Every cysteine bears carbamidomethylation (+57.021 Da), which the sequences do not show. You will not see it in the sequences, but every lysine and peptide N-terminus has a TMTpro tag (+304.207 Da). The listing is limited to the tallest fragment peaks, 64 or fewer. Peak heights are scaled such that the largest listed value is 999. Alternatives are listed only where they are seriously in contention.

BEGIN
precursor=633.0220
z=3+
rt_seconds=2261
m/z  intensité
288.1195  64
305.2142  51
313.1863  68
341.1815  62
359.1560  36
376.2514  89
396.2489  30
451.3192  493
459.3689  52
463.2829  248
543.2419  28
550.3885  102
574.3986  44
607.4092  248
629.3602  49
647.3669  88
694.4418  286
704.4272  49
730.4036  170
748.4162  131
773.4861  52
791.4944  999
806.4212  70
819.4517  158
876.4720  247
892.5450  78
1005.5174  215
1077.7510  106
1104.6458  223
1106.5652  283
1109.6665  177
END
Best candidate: ASPSTAGETPSGVK
Confidence in the match: firm
Alternative assignments: none found
Mods: only the fixed ones
Neutral mass: 1896.044 Da
Order not shown by the fragments: P3-S4
Labelled peaks: [(451.3192, "y1"), (550.3885, "y2"), (607.4092, "y3"), (694.4418, "y4"), (791.4944, "y5"), (396.2489, "y5++"), (892.5450, "y6"), (376.2514, "b1"), (463.2829, "b2"), (647.3669, "b4"), (748.4162, "b5"), (819.4517, "b6"), (876.4720, "b7"), (1005.5174, "b8"), (1106.5652, "b9"), (773.4861, "y5-H2O"), (629.3602, "b4-H2O"), (730.4036, "b5-H2O"), (288.1195, "internal-GET"), (341.1815, "internal-PSGV"), (359.1560, "internal-TAGE"), (543.2419, "internal-PSTAGE"), (305.2142, "intact tag")]

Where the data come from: Organism: Homo sapiens. Sample conditions: run type: fraction series; extract: whole proteome (no phospho-enrichment); tmt channels: vehicle (DMSO) or ALK inhibitor (AL1), monoculture or coculture with fibroblasts, 4 replicates each; fraction: 12. Proteolysis was carried out with trypsin. Which instrument? Q Exactive.